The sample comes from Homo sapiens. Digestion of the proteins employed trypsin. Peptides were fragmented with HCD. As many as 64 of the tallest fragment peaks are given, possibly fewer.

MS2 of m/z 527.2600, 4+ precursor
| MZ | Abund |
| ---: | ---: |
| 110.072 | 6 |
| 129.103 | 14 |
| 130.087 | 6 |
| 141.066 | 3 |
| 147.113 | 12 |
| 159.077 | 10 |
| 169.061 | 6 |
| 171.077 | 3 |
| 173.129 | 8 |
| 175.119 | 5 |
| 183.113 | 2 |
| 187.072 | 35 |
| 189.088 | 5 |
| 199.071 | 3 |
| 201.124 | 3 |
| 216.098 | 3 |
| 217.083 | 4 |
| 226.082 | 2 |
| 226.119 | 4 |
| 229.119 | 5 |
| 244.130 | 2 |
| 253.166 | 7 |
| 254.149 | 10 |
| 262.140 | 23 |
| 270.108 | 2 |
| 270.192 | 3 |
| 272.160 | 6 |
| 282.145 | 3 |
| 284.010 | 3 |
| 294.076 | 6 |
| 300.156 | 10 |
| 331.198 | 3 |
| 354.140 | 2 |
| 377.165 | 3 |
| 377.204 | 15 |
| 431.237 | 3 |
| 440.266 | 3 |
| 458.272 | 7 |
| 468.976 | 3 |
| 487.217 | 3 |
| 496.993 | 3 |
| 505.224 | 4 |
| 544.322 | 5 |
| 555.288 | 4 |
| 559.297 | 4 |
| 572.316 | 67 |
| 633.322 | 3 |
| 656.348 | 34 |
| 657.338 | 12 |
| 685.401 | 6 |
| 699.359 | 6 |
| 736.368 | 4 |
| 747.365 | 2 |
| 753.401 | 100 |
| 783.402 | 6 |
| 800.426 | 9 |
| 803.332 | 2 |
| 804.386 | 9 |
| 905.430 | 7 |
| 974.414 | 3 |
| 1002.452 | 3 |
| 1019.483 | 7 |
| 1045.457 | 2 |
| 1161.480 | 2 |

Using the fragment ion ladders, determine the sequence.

The 4+ precursor ion, m/z 527.2600, has neutral mass 2105.011 Da.

Here is the y series, read from the C-terminus and starting from water plus a proton (19.018):
y1 147.113: +128.095 = K
y2 262.140: +115.027 = D
y3 377.165: +115.025 = D
y4 505.224: +128.059 = Q
y5 633.322: +128.098 = K
y6 747.365: +114.043 = N
y7 804.386: +57.021 = G
y8 905.430: +101.044 = T
y9 1019.483: +114.053 = N
From the last y ion to the whole peptide (MH+): 1086.54 = a stretch of undetermined residues

b series from the N-terminal end, starting value H+ (1.007):
b2 270.192: +269.185 = a gap that could be L/I + R
b4 458.272: +188.080 = a gap that could be G + M, or S + T
b5 572.316: +114.044 = N
b6 685.401: +113.085 = L/I
b7 800.426: +115.025 = D

The complement of y 1019.483 lies 287.12 from b 800.426: a gap that could be T + W

That gives {269.185}{188.080}NLD{287.12}NTGNKQDDK; these steps do not settle the rest. L = Leu or Ile.

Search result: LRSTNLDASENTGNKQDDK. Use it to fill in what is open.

Gap 269.185 -> LR (269.185)
Gap 188.080 -> ST (188.080)
Gap 287.12 -> ASE (287.112)
Its calculated mass is 2104.999 Da, and the precursor gives 2105.011.

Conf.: 0.99
Marked peaks: 129.103 y1-H2O, 130.087 y1-NH3, 147.113 y1, 189.088 y3++, 244.130 y2-H2O, 253.166 b2-NH3, 262.140 y2, 270.192 b2, 300.156 int LDA, 377.165 y3, 440.266 b4-H2O, 458.272 b4, 487.217 y4-H2O, 505.224 y4, 544.322 a5, 555.288 b5-NH3, 572.316 b5, 633.322 y5, 685.401 b6, 747.365 y6, 783.402 b7-NH3, 800.426 b7, 804.386 y7, 905.430 y8, 1002.452 y9-NH3, 1019.483 y9